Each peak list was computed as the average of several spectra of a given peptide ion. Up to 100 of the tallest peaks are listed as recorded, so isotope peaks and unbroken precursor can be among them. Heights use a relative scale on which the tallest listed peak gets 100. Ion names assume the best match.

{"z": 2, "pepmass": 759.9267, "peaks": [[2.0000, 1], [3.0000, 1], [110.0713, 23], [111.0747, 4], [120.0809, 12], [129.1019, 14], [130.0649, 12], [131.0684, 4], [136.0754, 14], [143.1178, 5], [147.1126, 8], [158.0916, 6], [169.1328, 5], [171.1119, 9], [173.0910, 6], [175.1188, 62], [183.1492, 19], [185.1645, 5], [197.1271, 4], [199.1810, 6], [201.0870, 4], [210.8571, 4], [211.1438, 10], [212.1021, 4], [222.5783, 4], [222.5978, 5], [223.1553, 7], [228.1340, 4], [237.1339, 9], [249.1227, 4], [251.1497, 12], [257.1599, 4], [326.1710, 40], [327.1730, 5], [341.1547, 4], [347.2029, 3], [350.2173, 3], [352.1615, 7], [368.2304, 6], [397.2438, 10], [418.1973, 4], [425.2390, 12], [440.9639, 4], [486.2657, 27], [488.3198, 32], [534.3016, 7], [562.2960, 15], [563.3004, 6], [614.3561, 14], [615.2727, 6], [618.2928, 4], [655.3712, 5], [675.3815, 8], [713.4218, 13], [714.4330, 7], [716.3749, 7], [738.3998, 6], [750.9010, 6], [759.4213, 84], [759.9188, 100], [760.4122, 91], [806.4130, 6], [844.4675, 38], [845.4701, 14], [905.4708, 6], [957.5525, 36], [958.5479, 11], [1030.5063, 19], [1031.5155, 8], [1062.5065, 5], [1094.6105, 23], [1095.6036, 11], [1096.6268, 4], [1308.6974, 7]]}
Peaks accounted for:
Imm-H: 110.0713
Imm-H iso1: 111.0747
y1-NH3: 158.0916
internal PV-CO: 169.1328
y1: 175.1188
a2: 183.1492
internal PV: 197.1271
b2: 211.1438
internal HL-CO: 223.1553
internal VH: 237.1339
internal HL: 251.1497
b3: 326.1710
b3 iso1: 327.1730
internal VHL: 350.2173
internal DVH: 352.1615
a4: 397.2438
b4: 425.2390
y4: 486.2657
a5: 534.3016
b5: 562.2960
b5 iso1: 563.3004
y5: 614.3561
b6: 675.3815
y6: 713.4218
y6 iso1: 714.4330
precursor^2+: 759.9188
precursor^2+ iso1: 760.4122
b7: 806.4130
y7: 844.4675
y7 iso1: 845.4701
y8: 957.5525
y8 iso1: 958.5479
y9: 1094.6105
y9 iso1: 1095.6036
y11: 1308.6974
Potential peptides:
#1 PIDVHLMVKPVDR, almost certain
Mods: none | Formula: C68H115N19O18S | Monoisotopic mass: 1517.8388 Da | Explained intensity: 66% | From protein: Ribulose-phosphate 3-epimerase (rpe, P0AG07) | Taxon: Escherichia coli | Order not shown by the fragments: P1-I2, P10-D12

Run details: The sample comes from Escherichia coli. Fragmentation was carried out by HCD.